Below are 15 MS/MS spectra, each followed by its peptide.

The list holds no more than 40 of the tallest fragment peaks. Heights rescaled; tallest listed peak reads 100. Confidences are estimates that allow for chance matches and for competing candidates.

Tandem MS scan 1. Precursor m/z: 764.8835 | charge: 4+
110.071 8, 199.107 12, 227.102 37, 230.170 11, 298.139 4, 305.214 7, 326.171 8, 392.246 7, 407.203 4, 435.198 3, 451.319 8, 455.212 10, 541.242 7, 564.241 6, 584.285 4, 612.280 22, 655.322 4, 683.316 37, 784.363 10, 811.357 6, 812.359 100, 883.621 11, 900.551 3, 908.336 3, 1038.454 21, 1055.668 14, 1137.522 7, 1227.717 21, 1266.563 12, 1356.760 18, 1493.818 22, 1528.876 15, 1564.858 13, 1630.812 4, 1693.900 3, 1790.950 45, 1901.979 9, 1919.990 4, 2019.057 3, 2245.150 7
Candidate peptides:
- [+304.2071]-SC[+45.9877]AAEPEVEPEAHEGDGDK[+304.2071]K[+304.2071]: 0.90
Ion assignments:
b5 812.36
y11 1790.95
b4 683.32
internal EP 227.10
b3 612.28
y8 1493.82
b7 1038.45
y6 1227.72
y7 1356.76
y4 1055.67
y9 1564.86
b9 1266.56
internal EP-CO 199.11
y2 883.62
internal EPEV 455.21
a5 784.36
y12-H2O 1901.98
y1 451.32
internal PEV 326.17
imm. H 110.07
y15 2245.15
b8 1137.52
b2 541.24
b1 392.25
cleaved tag 305.21
internal PEAHE 564.24
a4 655.32
y12 1919.99
internal AEP 298.14
a3 584.29
y13 2019.06
internal PEAH 435.20
y10 1693.90

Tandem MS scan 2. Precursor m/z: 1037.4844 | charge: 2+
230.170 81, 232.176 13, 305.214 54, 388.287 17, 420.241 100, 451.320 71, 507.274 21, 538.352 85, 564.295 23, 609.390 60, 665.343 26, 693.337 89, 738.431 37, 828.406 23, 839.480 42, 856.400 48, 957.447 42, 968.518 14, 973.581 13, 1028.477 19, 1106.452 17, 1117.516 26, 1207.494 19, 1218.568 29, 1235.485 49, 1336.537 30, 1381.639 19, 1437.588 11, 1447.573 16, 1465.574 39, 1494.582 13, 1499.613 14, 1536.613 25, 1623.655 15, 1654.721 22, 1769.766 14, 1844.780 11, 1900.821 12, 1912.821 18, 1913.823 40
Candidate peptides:
- [+304.2071]-DSGEYTC[+45.9877]ETEASK[+304.2071]: 0.90
Ion assignments:
b1 420.24
b4 693.34
y2 538.35
y1 451.32
y3 609.39
cleaved tag 305.21
b8 1235.49
b5 856.40
y5 839.48
b6 957.45
b10 1465.57
y4 738.43
b9 1336.54
y8 1218.57
a4 665.34
y7 1117.52
b11 1536.61
a5 828.41
b3 564.30
y12 1654.72
b2 507.27
y9 1381.64
a8 1207.49
parent-H2O++ 1028.48
b7 1106.45
b10-H2O 1447.57
b12 1623.66
y6 968.52
a10 1437.59

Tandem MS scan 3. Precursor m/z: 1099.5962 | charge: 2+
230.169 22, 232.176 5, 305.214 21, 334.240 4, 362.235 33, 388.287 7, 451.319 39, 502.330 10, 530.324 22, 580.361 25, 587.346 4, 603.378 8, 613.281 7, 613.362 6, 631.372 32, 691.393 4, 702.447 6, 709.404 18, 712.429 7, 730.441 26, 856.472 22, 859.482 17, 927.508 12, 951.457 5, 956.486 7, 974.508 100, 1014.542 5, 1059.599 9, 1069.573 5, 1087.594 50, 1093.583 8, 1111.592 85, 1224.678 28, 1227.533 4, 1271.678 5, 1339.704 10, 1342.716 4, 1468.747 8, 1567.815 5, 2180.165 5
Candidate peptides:
- [TMTpro]-GPATVEDLPSAFEEK[TMTpro]: 0.99
Ion assignments:
b7 974.51
y7 1111.59
b8 1087.59
y1 451.32
b1 362.24
b4 631.37
y8 1224.68
b5 730.44
y2 580.36
y4 856.47
b3 530.32
cleaved tag 305.21
y3 709.40
b6 859.48
y5 927.51
a3 502.33
y9 1339.70
a8 1059.60
y10 1468.75
a4 603.38
y7-H2O 1093.58
b5-H2O 712.43
internal PATVED 613.28
b4-H2O 613.36
a5 702.45
y6 1014.54
y11 1567.82
b10 1271.68
a1 334.24
y3-H2O 691.39
b11 1342.72

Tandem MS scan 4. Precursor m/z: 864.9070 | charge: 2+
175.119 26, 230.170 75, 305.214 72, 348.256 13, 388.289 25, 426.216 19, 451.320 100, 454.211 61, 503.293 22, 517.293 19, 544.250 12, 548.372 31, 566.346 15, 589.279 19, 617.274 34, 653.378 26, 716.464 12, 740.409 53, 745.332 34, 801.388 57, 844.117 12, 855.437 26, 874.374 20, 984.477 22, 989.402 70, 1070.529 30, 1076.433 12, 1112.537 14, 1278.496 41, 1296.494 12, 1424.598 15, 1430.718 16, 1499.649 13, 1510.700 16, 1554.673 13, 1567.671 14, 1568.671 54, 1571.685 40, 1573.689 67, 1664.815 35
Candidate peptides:
- [+304.2071]-C[+45.9877]YQEDSSDK[+304.2071]: 0.90
Ion assignments:
y1 451.32
cleaved tag 305.21
b5 989.40
b1 454.21
y4 740.41
b8 1278.50
b2 617.27
b3 745.33
y5 855.44
y3 653.38
y6 984.48
b4 874.37
a2 589.28
a1 426.22
y2 566.35
y7 1112.54
b6 1076.43

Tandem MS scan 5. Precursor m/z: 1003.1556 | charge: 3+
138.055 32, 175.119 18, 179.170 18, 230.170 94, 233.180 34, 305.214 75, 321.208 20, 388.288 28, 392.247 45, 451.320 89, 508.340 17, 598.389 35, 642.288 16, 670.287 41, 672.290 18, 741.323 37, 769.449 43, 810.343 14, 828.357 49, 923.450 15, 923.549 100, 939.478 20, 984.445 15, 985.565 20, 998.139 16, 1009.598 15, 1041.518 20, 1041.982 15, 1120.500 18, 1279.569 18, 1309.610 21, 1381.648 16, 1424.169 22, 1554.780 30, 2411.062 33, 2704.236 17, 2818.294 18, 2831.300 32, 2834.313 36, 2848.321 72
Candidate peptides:
- [+304.2071]-SC[+45.9877]EASVGQGERPSASQGQEGNFK[+304.2071]: 0.90
Ion assignments:
y1 451.32
cleaved tag 305.21
b5 828.36
b1 392.25
y4 769.45
b3 670.29
b4 741.32
y2 598.39
y15-H2O++ 939.48
a3 642.29
b7 984.45
b5-H2O 810.34

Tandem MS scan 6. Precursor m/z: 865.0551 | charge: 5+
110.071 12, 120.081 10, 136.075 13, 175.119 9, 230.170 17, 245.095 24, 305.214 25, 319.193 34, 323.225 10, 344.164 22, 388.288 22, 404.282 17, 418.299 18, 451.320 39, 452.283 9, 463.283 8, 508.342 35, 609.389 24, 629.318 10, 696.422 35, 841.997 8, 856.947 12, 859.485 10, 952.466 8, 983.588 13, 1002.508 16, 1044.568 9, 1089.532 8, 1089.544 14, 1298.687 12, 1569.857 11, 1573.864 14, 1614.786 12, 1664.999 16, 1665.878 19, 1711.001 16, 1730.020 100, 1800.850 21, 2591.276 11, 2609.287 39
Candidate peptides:
- [TMTpro]-FHEFHSPALEDADFDNK[TMTpro]PM[Oxidation]VLLVGQYSTGK[TMTpro]: 0.90
Ion assignments:
y1 451.32
b17 2609.29
y4 696.42
y2 508.34
cleaved tag 305.21
internal PM[Oxidation] 245.10
y3 609.39
internal PM[Oxidation]V 344.16
b13 1800.85
b5 1002.51
b6 1089.54
imm. Y 136.08
imm. H 110.07
b11 1614.79
b17-H2O 2591.28
b8++ 629.32
imm. F 120.08
y5 859.49
b1 452.28
y7 1044.57

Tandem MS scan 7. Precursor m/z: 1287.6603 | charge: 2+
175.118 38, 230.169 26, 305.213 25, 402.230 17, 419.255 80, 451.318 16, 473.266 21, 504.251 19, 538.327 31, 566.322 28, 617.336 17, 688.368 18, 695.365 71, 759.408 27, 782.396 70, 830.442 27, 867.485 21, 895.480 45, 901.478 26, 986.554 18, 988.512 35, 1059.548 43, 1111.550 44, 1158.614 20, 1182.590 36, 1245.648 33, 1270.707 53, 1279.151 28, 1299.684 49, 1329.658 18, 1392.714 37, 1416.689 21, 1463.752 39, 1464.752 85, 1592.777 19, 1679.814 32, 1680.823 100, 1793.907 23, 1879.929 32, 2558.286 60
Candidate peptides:
- [TMTpro]-NFESLSEAFSVASAAAALSQNR: 0.99
Ion assignments:
b1 419.26
b3 695.37
b4 782.40
b5 895.48
b7 1111.55
y11 1059.55
y15 1463.75
y1 175.12
y14 1392.71
b8 1182.59
y10 988.51
y13 1245.65
y17 1679.81
y19 1879.93
a2 538.33
b2 566.32
y7 759.41
y8 830.44
y9 901.48
cleaved tag 305.21
a5 867.49
b10 1416.69
y12 1158.61
y4 504.25
y6 688.37
b9 1329.66
y5 617.34

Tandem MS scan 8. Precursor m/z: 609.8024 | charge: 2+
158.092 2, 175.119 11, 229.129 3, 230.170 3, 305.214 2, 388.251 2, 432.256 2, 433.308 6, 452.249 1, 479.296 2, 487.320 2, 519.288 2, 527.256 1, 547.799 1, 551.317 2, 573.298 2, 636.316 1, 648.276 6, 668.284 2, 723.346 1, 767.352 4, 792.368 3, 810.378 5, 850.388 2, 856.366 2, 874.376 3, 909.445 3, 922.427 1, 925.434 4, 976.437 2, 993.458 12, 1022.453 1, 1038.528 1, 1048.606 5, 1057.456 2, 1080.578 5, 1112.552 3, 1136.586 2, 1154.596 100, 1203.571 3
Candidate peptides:
- [+304.2071]-M[+15.9949]VC[+45.9877]SSVAR: 0.90
Ion assignments:
y1 175.12
b5-CH4SO 810.38
y7 767.35
y2-NH3 229.13
b5 874.38
b6-CH4SO 909.45
y1-NH3 158.09
cleaved tag 305.21
y6 668.28
b2 551.32
b2-CH4SO 487.32
y4 432.26
y5 519.29
b5-H2O 856.37
b1 452.25
b4-CH4SO 723.35
b3-CH4SO 636.32

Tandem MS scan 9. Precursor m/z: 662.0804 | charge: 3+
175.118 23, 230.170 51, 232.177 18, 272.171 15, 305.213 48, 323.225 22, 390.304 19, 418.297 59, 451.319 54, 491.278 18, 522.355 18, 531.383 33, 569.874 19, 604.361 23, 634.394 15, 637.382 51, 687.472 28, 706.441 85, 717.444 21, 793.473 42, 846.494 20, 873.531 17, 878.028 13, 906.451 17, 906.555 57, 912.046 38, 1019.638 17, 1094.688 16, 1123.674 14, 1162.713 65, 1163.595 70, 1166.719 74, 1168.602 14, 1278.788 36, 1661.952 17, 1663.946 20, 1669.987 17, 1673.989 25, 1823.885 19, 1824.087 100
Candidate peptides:
- [TMTpro]-GEIIEK[TMTpro]PSAK[TMTpro]: 0.99
Ion assignments:
y4 706.44
y1 451.32
cleaved tag 305.21
b6 1278.79
b3 604.36
b4 717.44
b5 846.49
y5++ 569.87
y2 522.36
b2 491.28
y6++ 634.39

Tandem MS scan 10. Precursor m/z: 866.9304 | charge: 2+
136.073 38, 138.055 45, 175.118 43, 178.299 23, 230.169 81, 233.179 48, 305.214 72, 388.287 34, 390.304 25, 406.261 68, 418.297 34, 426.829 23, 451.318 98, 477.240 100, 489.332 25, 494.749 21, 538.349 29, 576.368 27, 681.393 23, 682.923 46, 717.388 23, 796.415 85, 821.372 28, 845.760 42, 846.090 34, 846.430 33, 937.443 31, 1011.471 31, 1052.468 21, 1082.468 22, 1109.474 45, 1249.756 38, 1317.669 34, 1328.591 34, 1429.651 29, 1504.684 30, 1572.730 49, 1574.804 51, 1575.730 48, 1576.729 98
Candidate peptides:
- [+304.2071]-TFQDC[+45.9877]YSSK[+304.2071]: 0.90
Ion assignments:
y1 451.32
b4 796.42
cleaved tag 305.21
b1 406.26
imm. Y 136.07
y5 937.44
y2 538.35
b3 681.39
y6 1052.47

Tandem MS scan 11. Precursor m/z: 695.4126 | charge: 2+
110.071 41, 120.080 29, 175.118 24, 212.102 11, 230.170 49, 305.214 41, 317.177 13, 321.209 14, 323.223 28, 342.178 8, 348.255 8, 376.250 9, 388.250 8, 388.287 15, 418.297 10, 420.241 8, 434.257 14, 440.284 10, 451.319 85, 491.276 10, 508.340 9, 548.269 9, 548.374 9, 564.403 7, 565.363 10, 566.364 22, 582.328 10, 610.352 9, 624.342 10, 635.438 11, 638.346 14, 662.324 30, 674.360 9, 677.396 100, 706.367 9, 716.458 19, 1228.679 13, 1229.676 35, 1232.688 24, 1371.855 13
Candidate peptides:
- [TMTpro]-ALINPFAPSR: 0.90
Ion assignments:
cleaved tag 305.21
imm. F 120.08
y1 175.12
b4 716.46
y6 674.36
b1 376.25
a1 348.26
y3-NH3 342.18

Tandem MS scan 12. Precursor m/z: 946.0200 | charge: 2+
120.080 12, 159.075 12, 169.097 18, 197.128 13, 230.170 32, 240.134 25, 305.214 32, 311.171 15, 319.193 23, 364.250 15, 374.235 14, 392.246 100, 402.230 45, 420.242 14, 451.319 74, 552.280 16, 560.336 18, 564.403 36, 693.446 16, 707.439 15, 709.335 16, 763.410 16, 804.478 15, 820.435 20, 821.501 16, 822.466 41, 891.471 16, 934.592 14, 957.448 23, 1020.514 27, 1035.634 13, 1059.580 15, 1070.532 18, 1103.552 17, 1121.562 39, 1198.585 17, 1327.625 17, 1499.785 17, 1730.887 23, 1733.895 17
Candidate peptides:
- [+304.2071]-SPAC[+45.9877]FTLQELK[+304.2071]: 0.90
Ion assignments:
b1 392.25
y1 451.32
y2 564.40
cleaved tag 305.21
b6 957.45
internal PA 169.10
b3 560.34
b7 1070.53
b8 1198.59
y10 1499.79
b9 1327.63
y3 693.45
b4 709.34
y4 821.50
y4-NH3 804.48
a1 364.25
y5 934.59
y6 1035.63
imm. F 120.08

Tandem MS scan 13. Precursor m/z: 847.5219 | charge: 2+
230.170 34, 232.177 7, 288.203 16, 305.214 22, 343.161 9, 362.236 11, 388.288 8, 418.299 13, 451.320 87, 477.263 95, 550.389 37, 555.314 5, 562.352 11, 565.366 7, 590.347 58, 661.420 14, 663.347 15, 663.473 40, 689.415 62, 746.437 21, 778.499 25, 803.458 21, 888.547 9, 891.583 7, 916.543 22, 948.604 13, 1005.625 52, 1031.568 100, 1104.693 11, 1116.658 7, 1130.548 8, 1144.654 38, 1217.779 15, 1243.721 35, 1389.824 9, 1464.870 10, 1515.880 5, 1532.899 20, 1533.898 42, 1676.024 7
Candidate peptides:
- [TMTpro]-GDLVGGLDIVK[TMTpro]: 0.99
Ion assignments:
b8 1031.57
b2 477.26
y1 451.32
b4 689.42
b3 590.35
y7 1005.63
y3 663.47
b9 1144.65
y2 550.39
b10 1243.72
y4 778.50
cleaved tag 305.21
b7 916.54
b5 746.44
b6 803.46
y9 1217.78
a4 661.42
y6 948.60
y8 1104.69
b1 362.24
a3 562.35
a7 888.55
internal GGLD 343.16
y5 891.58
a9 1116.66

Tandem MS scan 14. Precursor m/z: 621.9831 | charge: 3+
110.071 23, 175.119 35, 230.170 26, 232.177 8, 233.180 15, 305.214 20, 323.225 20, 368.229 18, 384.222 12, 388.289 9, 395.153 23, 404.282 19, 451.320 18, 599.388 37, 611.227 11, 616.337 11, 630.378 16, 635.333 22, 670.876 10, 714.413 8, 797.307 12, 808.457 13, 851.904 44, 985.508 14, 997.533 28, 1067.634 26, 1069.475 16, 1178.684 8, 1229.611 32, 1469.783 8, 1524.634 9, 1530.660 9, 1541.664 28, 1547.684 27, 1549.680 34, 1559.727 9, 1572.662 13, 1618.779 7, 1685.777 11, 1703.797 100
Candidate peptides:
- [+304.2071]-NTDK[+304.2071]WSEC[+45.9877]AR: 0.90
Ion assignments:
y1 175.12
y7 1229.61
b4 1067.63
y3 395.15
b3 635.33
cleaved tag 305.21
y6 797.31
y5 611.23
b6++ 670.88
b7 1469.78
b8 1618.78

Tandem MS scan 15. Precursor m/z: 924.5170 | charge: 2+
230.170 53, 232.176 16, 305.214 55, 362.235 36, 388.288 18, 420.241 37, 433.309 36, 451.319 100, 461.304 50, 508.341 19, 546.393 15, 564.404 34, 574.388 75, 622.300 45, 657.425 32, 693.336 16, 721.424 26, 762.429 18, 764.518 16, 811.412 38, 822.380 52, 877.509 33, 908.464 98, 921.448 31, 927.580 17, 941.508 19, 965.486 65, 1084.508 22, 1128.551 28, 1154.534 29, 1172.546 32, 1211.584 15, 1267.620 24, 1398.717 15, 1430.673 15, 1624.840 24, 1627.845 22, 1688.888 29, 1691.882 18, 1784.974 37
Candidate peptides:
- [TMTpro]-DSDAEVYSIIK[TMTpro]: 0.99
Ion assignments:
y1 451.32
cleaved tag 305.21
b5 822.38
b3 622.30
b1 420.24
y1-H2O 433.31
y2 564.40
b6 921.45
b7 1084.51
y5 927.58
b4 693.34
y4 764.52
y2-H2O 546.39

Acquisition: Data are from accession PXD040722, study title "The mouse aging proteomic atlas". The sample was prepared from Mus musculus. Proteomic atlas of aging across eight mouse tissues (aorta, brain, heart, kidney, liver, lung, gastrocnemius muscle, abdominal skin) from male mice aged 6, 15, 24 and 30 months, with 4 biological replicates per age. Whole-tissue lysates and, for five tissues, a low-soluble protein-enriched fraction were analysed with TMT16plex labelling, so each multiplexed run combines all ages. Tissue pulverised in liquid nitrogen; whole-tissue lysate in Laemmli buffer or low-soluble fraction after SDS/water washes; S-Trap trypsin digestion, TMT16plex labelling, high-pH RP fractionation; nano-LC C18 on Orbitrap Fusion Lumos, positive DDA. The protease used was trypsin. Mass spectrometer used: Orbitrap Fusion Lumos.